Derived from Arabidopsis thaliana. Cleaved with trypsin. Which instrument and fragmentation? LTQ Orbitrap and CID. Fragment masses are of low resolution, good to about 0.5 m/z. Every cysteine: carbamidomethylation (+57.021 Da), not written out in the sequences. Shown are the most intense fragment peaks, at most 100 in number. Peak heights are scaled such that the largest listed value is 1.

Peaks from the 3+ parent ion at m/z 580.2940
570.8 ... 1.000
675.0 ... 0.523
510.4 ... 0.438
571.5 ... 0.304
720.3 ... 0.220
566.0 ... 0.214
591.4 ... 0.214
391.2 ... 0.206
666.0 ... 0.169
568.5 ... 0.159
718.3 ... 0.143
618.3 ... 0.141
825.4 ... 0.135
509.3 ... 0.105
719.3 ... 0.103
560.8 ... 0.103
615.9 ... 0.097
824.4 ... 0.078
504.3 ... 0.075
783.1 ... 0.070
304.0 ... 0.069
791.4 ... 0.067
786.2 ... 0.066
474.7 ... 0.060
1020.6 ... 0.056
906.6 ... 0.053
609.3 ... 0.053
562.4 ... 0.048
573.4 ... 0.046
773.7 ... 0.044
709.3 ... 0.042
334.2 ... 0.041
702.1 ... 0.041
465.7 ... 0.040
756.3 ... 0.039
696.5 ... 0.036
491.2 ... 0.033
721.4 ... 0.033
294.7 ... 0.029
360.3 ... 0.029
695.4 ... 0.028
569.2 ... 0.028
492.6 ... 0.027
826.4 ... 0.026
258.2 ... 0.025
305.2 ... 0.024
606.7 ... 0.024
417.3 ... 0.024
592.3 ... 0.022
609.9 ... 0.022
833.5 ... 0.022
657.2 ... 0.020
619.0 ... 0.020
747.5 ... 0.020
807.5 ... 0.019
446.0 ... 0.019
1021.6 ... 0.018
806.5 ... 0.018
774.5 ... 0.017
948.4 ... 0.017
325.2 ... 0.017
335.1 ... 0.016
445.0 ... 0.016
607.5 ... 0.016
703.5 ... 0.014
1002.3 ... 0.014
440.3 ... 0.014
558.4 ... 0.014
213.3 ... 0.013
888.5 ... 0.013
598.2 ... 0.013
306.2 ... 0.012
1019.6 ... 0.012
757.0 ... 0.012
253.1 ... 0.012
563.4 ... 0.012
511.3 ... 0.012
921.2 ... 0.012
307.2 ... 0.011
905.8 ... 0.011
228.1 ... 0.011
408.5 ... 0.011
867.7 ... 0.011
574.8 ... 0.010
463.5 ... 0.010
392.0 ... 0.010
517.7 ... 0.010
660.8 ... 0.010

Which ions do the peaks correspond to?
y3 +SER at 391.2, y4 +L at 504.3, y5 +S at 591.4, y6 +E at 720.3, y7 +A at 791.4, y9 +ND at 1020.6, y11^2 +PL at 615.9, y14^2 +PPS at 756.3, b5 at 509.3, b8 +PLN at 833.5, b8^2 at 417.3, b9^2 +D at 474.7, b10^2 +A at 510.4, b12^2 +ES at 618.3, b13^2 +L at 675.0, b14^2 +S at 718.3, b11-18^2 at 566.0, b13-18^2 at 666.0, y3 M+1 at 392.0, y5 M+1 at 592.3, y6 M+1 at 721.4, y9 M+1 at 1021.6

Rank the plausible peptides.
RAPPSPLNDAESLSER
Estimated confidence: near certain, 99%

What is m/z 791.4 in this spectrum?
The ion observed at m/z 791.4 is y7. It represents the last 7 residues (AESLSER), charge 1+.

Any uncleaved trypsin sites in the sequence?
1 missed: after R1.

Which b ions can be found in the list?
b5, b8, b9, b10, b12, b13 and b14.